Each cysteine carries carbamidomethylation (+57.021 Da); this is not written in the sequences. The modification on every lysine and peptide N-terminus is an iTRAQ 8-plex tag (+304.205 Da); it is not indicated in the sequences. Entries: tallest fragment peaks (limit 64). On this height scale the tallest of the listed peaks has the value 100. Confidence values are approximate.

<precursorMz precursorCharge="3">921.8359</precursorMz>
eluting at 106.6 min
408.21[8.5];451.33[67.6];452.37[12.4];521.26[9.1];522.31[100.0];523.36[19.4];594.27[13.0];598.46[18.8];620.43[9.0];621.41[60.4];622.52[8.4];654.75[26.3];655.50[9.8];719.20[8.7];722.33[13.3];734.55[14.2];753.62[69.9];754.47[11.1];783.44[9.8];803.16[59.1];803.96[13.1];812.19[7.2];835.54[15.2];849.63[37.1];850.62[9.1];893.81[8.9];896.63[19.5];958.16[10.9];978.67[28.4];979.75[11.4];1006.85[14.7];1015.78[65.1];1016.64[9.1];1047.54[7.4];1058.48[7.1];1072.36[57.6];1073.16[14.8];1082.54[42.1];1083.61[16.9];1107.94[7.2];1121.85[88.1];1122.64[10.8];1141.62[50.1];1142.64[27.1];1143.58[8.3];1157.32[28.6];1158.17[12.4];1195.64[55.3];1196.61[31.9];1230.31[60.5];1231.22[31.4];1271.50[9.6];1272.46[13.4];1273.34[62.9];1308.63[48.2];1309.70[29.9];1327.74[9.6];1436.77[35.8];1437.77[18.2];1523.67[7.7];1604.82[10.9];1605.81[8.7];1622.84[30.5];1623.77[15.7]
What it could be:
  SFDELGEIIQSVYEDLVAK (high)
Monoisotopic mass: 2762.4840 Da; Backbone bonds with an ion: 13 of 18; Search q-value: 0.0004; Order not shown by the fragments: S1-E4, L5-E7
Interpreted peaks: 451.33 = y1; 452.37 = y1 isotope; 521.26 = b2-H2O; 522.31 = y2; 523.36 = y2 isotope; 598.46 = b8(2+); 621.41 = y3; 622.52 = y3 isotope; 654.75 = b9(2+); 734.55 = y4; 753.62 = b11-H2O(2+); 783.44 = b4; 803.16 = b12-H2O(2+); 812.19 = b12(2+); 849.63 = y5; 850.62 = y5 isotope; 893.81 = b13(2+); 958.16 = b14(2+); 978.67 = y6; 979.75 = y6 isotope; 1015.78 = b15(2+); 1047.54 = y16-NH3(2+); 1072.36 = b16(2+); 1082.54 = b7; 1083.61 = b7 isotope; 1121.85 = b17(2+); 1141.62 = y7; 1142.64 = y7 isotope; 1157.32 = b18(2+); 1195.64 = b8; 1196.61 = b8 isotope; 1308.63 = b9; 1309.70 = b9 isotope; 1327.74 = y9; 1436.77 = b10; 1437.77 = b10 isotope; 1523.67 = b11; 1604.82 = b12-H2O; 1605.81 = b12-H2O isotope; 1622.84 = b12; 1623.77 = b12 isotope

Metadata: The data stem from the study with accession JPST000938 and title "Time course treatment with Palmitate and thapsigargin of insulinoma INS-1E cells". The material is from Rattus rattus. Sample conditions: material: INS-1E insulinoma cells; strain: INS-1E. Protein digestion was performed with trypsin. Tandem mass spectra were obtained on LTQ Orbitrap Velos by means of CID fragmentation. Low-resolution MS/MS; allow 0.5 m/z on fragment masses.